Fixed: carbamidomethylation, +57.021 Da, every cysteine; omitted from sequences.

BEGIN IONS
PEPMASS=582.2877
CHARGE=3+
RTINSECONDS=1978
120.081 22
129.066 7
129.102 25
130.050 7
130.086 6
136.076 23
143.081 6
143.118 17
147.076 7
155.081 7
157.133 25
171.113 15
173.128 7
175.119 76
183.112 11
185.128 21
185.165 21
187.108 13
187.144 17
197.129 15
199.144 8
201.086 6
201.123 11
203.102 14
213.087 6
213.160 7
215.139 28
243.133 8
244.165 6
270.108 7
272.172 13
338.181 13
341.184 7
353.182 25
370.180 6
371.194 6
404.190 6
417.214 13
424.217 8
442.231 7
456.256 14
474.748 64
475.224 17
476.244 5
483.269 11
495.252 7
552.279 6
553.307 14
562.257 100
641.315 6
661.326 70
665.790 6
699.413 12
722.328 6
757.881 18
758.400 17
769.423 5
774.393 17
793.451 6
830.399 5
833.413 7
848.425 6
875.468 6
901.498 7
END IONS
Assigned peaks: 175.119 y1 +R, 404.190 y3 +ND, 475.224 y4 +A, 562.257 y5 +S, 661.326 y6 +V, 875.468 y8 +TL, 243.133 b2 +EI, 371.194 b3 +Q, 442.231 b4 +A, 641.315 b7 +AGA, 353.182 b3-H2O, 424.217 b4-H2O, 495.252 b5-H2O, 552.279 b6-H2O, 215.139 a2
Leading candidate: EIQAAGAGGDTLVSANDR, probability 99%
Modified residues: none
Formula: C70H117N23O29
Theoretical neutral mass: 1743.8388 Da
Mass error: +1.4 ppm
Intensity explained: 38%
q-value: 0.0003
Taxon: Frankia alni
Observed mass: 1743.841 Da
Residues whose order the peaks leave open: E1-I2, A5-A7, G8-D10, T11-L12, N16-D17

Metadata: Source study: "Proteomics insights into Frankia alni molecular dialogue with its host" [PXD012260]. Species sampled: Frankia alni ACN14a. Recorded for this sample: strain: ACN14a. The digestion used trypsin. These spectra were measured on Q Exactive.